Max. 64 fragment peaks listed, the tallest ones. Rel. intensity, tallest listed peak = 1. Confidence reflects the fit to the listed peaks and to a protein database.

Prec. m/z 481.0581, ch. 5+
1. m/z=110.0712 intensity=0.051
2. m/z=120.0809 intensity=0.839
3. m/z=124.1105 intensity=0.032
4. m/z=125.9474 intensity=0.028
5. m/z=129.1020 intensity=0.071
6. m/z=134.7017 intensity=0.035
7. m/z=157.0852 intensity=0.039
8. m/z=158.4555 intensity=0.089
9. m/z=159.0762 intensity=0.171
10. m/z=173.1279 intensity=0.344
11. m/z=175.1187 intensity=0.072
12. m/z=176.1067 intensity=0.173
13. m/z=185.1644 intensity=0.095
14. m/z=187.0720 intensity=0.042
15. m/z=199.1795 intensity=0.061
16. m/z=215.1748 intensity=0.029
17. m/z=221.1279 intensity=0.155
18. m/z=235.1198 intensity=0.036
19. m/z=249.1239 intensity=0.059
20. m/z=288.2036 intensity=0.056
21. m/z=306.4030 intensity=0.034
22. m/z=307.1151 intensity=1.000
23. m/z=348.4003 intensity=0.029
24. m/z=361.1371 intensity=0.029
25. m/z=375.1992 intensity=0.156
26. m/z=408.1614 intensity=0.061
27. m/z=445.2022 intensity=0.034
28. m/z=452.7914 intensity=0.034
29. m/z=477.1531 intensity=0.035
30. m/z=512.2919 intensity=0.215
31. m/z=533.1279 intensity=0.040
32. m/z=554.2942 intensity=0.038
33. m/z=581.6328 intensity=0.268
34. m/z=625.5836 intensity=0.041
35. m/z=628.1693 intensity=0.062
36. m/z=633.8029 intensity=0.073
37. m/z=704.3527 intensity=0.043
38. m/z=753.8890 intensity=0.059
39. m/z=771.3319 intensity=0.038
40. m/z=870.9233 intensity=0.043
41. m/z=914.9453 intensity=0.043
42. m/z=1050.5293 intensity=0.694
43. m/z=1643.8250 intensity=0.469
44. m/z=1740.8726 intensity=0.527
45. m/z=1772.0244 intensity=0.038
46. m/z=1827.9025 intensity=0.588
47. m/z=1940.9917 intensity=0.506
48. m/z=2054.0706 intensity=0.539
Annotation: 110.0712 [imm(H)] | 120.0809 [imm(F)] | 159.0762 [int(DA-CO)] | 175.1187 [y1] | 187.0720 [int(DA)] | 221.1279 [a2] | 235.1198 [int(PH)] | 249.1239 [b2] | 288.2036 [y2] | 704.3527 [y11++] | 753.8890 [y12++] | 1050.5293 [y8] | 1643.8250 [y13] | 1740.8726 [y14] | 1827.9025 [y15] | 1940.9917 [y16] | 2054.0706 [y17]
Proposed sequence: FTVLISPHVNKDARDQYEIR
Confidence: confident, 99%
Mods: none; Formula: C107H169N31O32; Theoretical neutral mass: 2400.2550 Da; Explained intensity: 60%; Cleavages seen: 11 of 19; Species: Escherichia coli; Neutral mass: 2400.254 Da

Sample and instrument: Taxon: Escherichia coli. Sample details: strain: chi1488 (minicell-producing); material: minicells (cell poles); extract: anti-GFP pull-down of MS2-GFP-bound RNA, on-bead tryptic digest. Protease used: trypsin. For these measurements the instrument was Q Exactive Plus. Charge deconvolution was applied to those fragments whose charge was readable.